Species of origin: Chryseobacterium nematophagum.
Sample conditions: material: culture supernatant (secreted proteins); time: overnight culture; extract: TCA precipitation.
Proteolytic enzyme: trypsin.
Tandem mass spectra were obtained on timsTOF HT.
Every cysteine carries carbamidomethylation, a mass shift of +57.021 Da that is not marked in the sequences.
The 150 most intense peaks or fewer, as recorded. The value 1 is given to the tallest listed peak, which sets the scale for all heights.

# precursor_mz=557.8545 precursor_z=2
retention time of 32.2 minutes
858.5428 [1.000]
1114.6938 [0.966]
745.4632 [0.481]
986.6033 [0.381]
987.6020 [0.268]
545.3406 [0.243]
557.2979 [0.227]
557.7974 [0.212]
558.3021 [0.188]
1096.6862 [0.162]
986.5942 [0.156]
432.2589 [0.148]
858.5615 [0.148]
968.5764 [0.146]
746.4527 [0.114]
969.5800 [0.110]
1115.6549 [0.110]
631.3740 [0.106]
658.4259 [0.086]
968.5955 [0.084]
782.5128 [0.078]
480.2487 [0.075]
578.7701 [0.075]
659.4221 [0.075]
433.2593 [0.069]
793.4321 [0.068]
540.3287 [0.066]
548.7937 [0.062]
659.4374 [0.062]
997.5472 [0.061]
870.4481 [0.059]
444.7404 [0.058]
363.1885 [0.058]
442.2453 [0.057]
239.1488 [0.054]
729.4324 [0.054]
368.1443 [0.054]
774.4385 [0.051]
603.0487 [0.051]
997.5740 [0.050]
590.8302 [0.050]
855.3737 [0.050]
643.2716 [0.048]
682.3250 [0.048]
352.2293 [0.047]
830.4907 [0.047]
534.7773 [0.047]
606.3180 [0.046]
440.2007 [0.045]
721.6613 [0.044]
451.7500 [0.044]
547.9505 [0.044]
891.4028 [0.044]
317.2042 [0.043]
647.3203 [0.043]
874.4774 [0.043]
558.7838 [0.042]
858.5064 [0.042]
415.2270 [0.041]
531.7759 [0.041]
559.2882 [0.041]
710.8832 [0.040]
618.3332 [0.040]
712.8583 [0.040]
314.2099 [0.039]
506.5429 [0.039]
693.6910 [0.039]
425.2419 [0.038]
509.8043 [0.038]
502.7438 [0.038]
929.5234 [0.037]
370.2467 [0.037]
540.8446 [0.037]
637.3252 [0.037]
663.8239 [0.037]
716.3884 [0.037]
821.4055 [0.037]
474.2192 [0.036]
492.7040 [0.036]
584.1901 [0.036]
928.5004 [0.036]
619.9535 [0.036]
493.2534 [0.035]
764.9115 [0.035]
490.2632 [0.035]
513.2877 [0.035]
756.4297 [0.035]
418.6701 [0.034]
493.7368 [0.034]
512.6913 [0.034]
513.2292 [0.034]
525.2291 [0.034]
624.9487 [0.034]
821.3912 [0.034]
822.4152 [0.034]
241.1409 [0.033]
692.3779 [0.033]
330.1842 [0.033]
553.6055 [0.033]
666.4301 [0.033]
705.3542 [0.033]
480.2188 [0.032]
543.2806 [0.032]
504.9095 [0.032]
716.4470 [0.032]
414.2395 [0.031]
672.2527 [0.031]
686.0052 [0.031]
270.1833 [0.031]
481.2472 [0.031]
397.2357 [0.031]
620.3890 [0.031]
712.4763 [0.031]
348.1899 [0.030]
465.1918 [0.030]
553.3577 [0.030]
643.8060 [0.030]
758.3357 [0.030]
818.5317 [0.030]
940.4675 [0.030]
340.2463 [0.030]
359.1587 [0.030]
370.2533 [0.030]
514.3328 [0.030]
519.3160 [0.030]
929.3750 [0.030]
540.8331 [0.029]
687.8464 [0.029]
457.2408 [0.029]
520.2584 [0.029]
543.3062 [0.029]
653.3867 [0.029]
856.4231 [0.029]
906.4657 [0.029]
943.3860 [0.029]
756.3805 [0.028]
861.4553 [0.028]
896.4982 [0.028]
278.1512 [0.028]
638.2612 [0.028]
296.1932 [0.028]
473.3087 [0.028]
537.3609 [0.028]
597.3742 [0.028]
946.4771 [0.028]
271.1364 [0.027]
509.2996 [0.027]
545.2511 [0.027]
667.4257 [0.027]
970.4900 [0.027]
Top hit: KQLSLLVTGR [99%]
Calculated mass: 1113.6870 Da; Precursor mass error: +6.7 ppm; Share of listed intensity explained: 38%; Cleavages seen: 7 of 9; From protein: Phenylalanine--tRNA ligase beta subunit (pheT, A0A3M7TGJ8); Organism: Chryseobacterium nematophagum; Neutral mass: 1113.694 Da
Ions assigned: 432.2589 y4, 545.3406 y5, 658.4259 y6, 745.4632 y7, 858.5428 y8, 986.6033 y9, 370.2467 b3, 782.5128 b7, 415.2270 y4-NH3, 968.5955 y9-H2O, 239.1488 b2-H2O, 1114.6938 parent, 314.2099 int(LSL), 433.2593 y4 13C, 987.6020 y9 13C